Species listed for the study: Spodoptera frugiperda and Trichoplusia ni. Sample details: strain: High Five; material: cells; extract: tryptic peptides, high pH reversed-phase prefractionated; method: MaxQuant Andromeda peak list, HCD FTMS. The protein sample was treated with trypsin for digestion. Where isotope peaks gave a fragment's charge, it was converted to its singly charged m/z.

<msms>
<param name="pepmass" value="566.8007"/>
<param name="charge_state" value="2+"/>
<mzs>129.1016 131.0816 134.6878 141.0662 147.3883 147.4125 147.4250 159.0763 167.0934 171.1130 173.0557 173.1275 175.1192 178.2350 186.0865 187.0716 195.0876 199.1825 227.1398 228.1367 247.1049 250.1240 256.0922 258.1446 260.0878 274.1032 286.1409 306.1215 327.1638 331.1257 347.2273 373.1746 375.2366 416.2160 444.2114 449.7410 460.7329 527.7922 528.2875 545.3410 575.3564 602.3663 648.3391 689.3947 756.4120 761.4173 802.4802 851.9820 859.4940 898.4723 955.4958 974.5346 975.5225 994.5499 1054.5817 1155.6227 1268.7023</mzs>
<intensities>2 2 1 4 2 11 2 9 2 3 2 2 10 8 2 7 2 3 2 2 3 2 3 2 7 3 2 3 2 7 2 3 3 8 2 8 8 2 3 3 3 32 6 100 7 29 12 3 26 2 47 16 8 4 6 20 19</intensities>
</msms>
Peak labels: a2 (131.0816); b2-H2O (141.0662); b2 (159.0763); internal-GL (171.1130); internal-DG (173.0557); y1 (175.1192); b3-H2O (256.0922); internal-GLS (258.1446); internal-SDG (260.0878); b3 (274.1032); internal-DGL (286.1409); b4 (331.1257); internal-SDGL (373.1746); a5 (416.2160); b5 (444.2114); y5 (545.3410); y6 (602.3663); y7 (689.3947); y8 (802.4802); y9 (859.4940); y10 (974.5346)
Match: ASDGLSGSALVR
Assignment confidence: 99%
Modified residues: none
Theoretical neutral mass: 1131.5884 Da
Precursor mass error: -1.4 ppm
Intensity explained: 52%
Bond coverage: 7 of 11
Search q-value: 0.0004
Source protein: phosphatidylinositol-3,4-bisphosphate 4-phosphatase (LOC113508359, A0A7E5X1S8)
Protein positions: 223-234
Species: Trichoplusia ni
Observed mass: 1131.587 Da
Order taken from the database: A1-S2, S8-V11